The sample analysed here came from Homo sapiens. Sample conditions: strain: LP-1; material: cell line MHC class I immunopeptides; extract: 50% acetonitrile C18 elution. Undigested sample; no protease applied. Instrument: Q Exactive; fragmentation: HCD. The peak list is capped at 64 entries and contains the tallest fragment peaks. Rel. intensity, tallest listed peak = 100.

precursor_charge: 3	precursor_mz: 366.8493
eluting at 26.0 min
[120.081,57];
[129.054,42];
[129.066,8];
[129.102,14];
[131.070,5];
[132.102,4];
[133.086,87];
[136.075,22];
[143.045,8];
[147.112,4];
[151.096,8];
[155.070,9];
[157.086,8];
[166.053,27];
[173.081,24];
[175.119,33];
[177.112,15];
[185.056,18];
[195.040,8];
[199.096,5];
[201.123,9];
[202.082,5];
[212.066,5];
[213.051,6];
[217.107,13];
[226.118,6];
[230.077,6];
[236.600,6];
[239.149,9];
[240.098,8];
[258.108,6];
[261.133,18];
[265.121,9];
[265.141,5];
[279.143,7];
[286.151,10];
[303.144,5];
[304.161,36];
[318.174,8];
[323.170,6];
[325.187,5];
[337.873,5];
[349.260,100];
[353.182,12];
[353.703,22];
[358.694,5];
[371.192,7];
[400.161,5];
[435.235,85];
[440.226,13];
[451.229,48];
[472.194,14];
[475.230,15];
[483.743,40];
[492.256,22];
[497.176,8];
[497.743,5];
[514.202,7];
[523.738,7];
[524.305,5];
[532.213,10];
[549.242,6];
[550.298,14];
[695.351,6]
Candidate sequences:
* DNYRVFER 0.99
Calculated mass: 1097.5254 Da
Organism: Homo sapiens
Precursor neutral mass: 1097.526 Da
Assignments: 120.081 -> imm(F), 136.075 -> imm(Y), 175.119 -> y(1)+, 202.082 -> a(2)+, 212.066 -> b(2)-H2O+, 213.051 -> b(2)-NH3+, 226.118 -> y(3)++, 230.077 -> b(2)+, 286.151 -> y(2)-H2O+, 304.161 -> y(2)+, 353.703 -> y(5)++, 435.235 -> y(6)++, 451.229 -> y(3)+, 483.743 -> y(7)-NH3++, 492.256 -> y(7)++, 532.213 -> b(4)-NH3+, 549.242 -> b(4)+, 550.298 -> y(4)+